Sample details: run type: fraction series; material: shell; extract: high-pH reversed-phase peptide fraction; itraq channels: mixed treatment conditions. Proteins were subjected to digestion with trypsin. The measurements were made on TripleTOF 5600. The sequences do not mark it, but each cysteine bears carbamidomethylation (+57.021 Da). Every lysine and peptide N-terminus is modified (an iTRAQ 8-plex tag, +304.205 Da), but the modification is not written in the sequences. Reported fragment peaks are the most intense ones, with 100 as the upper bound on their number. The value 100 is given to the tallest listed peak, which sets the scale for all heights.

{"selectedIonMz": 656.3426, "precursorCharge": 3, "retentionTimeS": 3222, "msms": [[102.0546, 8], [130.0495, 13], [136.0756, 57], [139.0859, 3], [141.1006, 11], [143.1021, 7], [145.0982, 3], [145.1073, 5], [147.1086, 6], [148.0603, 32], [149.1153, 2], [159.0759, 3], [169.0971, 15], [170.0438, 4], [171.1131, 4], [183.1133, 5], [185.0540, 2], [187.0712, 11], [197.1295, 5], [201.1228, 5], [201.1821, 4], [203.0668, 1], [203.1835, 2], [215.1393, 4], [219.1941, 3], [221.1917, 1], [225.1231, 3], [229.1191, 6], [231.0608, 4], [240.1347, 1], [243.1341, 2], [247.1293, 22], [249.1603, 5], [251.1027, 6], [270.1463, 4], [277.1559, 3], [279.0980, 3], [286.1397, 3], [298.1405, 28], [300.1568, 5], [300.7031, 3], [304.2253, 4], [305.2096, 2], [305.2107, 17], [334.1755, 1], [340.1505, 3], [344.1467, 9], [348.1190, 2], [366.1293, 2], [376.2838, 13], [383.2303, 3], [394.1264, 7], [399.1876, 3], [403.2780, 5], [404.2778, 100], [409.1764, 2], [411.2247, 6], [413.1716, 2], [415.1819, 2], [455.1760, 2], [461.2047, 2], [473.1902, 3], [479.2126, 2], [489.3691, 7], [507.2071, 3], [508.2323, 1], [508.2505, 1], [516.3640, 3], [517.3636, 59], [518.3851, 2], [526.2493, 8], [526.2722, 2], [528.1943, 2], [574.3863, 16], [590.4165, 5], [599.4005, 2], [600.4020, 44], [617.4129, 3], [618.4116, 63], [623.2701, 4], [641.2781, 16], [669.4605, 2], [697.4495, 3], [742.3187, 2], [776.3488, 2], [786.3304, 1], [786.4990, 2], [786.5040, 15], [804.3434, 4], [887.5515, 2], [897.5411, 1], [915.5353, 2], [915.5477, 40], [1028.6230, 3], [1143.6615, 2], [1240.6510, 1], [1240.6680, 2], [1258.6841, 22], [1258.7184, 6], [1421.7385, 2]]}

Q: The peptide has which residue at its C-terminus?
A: Glutamate, symbol E.

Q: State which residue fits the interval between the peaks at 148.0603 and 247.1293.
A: Between the peaks lies a gap of 99.0690, matching valine (V), for which the residue mass is 99.0684.

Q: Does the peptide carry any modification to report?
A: No reportable modification.

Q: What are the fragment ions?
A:
y1 +E: 148.0603
y2 +V: 247.1293
b1 +V: 404.2778
b2 +L: 517.3636
b3 +T: 618.4116
b5 +PA: 786.5040
b6 +E: 915.5477
b7 +I: 1028.6230
b8 +D: 1143.6615
b9 +D: 1258.6841
b10 +Y: 1421.7385
y1-H2O: 130.0495
y2-H2O: 229.1191
y4-H2O: 415.1819
b3-H2O: 600.4020
b4-H2O: 697.4495
b6-H2O: 897.5411
b9-H2O: 1240.6680
a1: 376.2838
a2: 489.3691
a3: 590.4165
a6: 887.5515
int(PA-CO): 141.1006
int(GE-CO): 159.0759
int(PA): 169.0971
int(LG): 171.1131
int(GE): 187.0712
int(LT-H2O): 197.1295
int(DD-CO): 203.0668
int(LT): 215.1393
int(EI-H2O): 225.1231
int(DD): 231.0608
int(EI): 243.1341
int(YL-CO): 249.1603
int(DY-CO): 251.1027
int(TPA): 270.1463
int(YL): 277.1559
int(DY): 279.0980
int(GEV): 286.1397
int(PAE): 298.1405
int(LGE): 300.1568
int(YLG): 334.1755
int(IDD): 344.1467
int(LTPA): 383.2303
int(DDY): 394.1264
int(TPAE): 399.1876
int(PAEI): 411.2247
int(EIDD): 473.1902
int(IDDY): 507.2071
int(PAEID): 526.2493
int(PAEIDD): 641.2781
imm E: 102.0546
imm Y: 136.0756
tag ion: 305.2107

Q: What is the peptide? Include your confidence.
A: VLTPAEIDDYLGEVE - high, 99%

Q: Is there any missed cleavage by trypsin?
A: None present.

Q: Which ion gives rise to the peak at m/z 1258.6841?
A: The peak at m/z 1258.6841 is the ion b9, which here means the first 9 residues (VLTPAEIDD), charge 1+.

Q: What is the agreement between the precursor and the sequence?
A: -1.5 ppm, based on a calculated m/z of 656.3436.